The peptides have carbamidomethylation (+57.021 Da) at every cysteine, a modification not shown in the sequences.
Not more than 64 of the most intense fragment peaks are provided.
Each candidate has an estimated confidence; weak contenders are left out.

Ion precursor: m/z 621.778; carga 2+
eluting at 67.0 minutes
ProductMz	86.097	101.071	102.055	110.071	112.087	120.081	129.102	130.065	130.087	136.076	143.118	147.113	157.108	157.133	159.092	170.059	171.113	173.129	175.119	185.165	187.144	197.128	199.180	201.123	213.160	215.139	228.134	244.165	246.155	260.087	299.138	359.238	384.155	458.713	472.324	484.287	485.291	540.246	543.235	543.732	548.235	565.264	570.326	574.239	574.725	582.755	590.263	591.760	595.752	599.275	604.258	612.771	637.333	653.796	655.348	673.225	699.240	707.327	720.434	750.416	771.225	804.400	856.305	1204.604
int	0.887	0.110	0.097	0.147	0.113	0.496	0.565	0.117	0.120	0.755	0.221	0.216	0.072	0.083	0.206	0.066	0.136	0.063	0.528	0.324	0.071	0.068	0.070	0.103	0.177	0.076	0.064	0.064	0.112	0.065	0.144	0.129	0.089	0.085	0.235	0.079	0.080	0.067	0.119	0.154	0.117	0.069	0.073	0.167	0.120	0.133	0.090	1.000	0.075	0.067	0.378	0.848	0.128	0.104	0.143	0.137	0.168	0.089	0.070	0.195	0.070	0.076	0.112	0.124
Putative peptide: YYGAYDLLAR with a calcium ion in place of two protons (+37.947 Da) (unlocalised) (favoured)
Measured neutral mass: 1241.541 Da
Ion assignments:
86.097,immonium L/I
112.087,immonium R-NH3
136.076,immonium Y
157.108,y1-H2O
175.119,y1
246.155,y2
299.138,a2
359.238,y3
384.155,b3
458.713,y8++
472.324,y4
540.246,y9++
612.771,p-H2O++
771.225,b6

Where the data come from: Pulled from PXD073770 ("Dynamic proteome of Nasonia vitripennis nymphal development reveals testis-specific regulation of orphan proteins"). The analysed material came from Nasonia vitripennis. The digestion used trypsin. The peptides were measured on Q Exactive HF.